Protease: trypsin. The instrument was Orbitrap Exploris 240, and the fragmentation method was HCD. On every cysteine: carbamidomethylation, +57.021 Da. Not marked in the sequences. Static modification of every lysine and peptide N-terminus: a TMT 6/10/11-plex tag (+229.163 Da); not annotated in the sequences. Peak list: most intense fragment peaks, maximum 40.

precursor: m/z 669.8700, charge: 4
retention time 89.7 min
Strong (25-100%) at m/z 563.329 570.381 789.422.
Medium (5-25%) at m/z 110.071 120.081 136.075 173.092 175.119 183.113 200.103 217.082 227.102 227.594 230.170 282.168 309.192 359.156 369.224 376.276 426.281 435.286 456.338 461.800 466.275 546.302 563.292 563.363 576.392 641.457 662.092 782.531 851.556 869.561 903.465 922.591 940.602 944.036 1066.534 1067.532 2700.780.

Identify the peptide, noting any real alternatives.
ILGGVISAISEAAAQYNPEPPPPR, probability 99%

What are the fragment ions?
175.12 y1 +R
369.22 y3 +PP
466.28 y4 +P
563.33 y5 +P
282.17 y5²⁺
789.42 y7 +PE
903.47 y8 +N
1066.53 y9 +Y
456.34 b2 +IL
570.38 b4 +GG
782.53 b6 +VI
869.56 b7 +S
940.60 b8 +A
546.30 y5-NH3
851.56 b7-H2O
922.59 b8-H2O
200.10 internal-AQ
217.08 internal-SE
227.10 internal-PE
359.16 internal-SEAA
136.08 immonium Y
230.17 cleaved tag
1067.53 y9 iso1